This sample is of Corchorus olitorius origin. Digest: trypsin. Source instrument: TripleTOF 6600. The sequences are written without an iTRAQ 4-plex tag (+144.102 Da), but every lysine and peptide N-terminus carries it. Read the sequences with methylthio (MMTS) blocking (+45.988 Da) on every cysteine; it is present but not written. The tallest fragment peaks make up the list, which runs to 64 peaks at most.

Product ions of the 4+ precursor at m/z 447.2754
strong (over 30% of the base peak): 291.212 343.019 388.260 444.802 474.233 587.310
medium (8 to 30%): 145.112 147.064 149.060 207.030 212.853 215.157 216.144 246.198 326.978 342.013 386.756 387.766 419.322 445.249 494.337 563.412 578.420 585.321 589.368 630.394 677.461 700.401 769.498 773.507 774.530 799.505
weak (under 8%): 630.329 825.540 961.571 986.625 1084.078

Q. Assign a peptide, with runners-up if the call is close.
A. AEELLVVNPNKK (99%)

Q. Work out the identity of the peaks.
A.
mz,ion
291.212,y_1
563.412,y_2
677.461,y_3
216.144,b_1
474.233,b_3
587.310,b_4
700.401,b_5

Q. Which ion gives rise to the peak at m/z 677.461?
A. m/z 677.461 represents y_3, namely the last 3 residues (NKK), charge 1+.

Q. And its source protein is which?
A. Amine oxidase (COLO4_38071, A0A1R3FX83), residues 523 to 534.

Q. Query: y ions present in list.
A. y1, y2 and y3.